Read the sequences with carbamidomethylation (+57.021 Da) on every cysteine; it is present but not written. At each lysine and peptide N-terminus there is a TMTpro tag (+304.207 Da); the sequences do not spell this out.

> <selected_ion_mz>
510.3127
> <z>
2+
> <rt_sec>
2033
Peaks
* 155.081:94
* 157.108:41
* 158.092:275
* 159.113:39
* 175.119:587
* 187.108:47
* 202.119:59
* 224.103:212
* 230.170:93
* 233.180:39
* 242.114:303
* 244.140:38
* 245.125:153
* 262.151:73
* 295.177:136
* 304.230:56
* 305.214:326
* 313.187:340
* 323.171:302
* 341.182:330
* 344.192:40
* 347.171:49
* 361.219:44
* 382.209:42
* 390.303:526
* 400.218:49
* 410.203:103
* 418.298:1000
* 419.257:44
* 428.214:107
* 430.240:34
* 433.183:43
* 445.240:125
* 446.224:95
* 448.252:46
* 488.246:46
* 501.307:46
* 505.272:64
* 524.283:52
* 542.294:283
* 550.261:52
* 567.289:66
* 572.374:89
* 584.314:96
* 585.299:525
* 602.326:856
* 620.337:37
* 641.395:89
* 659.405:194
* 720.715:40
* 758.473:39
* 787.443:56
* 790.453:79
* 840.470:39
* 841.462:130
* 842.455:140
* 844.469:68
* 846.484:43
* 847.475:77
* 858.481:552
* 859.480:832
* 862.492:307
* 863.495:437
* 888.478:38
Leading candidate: IPGSVSR
Probability correct: 99%
Not ruled out: nothing close
Modifications: only the fixed ones | Elemental formula: C38[13C]7H79N11[15N]2O13 | Mass error: +1.2 ppm | Matched intensity: 56% | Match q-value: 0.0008 | From protein: BCL11 transcription factor A (Bcl11a, Q9QYE3) | Protein positions: 243-249 | Protein's organism: Mus musculus | Precursor neutral mass: 1018.611 Da
Peaks accounted for: [(155.081, "internal PG"), (157.108, "y1-H2O"), (158.092, "y1-NH3"), (159.113, "internal SV-CO"), (175.119, "y1"), (187.108, "internal SV"), (224.103, "internal PGS-H2O"), (242.114, "internal PGS"), (244.140, "y2-H2O"), (245.125, "y2-NH3"), (262.151, "y2"), (305.214, "intact tag"), (341.182, "internal PGSV"), (344.192, "y3-NH3"), (361.219, "y3"), (390.303, "a1"), (418.298, "b1"), (428.214, "internal PGSVS"), (430.240, "y4-H2O"), (448.252, "y4"), (488.246, "y5-NH3"), (501.307, "precursor-H2O^2"), (505.272, "y5"), (572.374, "b3"), (584.314, "y6-H2O"), (585.299, "y6-NH3"), (602.326, "y6"), (641.395, "b4-H2O"), (659.405, "b4"), (758.473, "b5")]

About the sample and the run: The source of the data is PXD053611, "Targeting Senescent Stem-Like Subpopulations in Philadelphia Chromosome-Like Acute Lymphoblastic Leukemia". The sample was prepared from Mus musculus. Sample details: run type: fraction series; material: leukemia cells from xenograft; health: CRLF2-rearranged Ph-like B-cell acute lymphoblastic leukemia; treatment: ruxolitinib in vivo; extract: TiO2 phosphopeptide enrichment; mixed channels: ruxolitinib 0, 3, 7, 28, 56 days in two xenograft models; fraction: 20. Digestion: trypsin. Instrument: Q Exactive HF, HCD.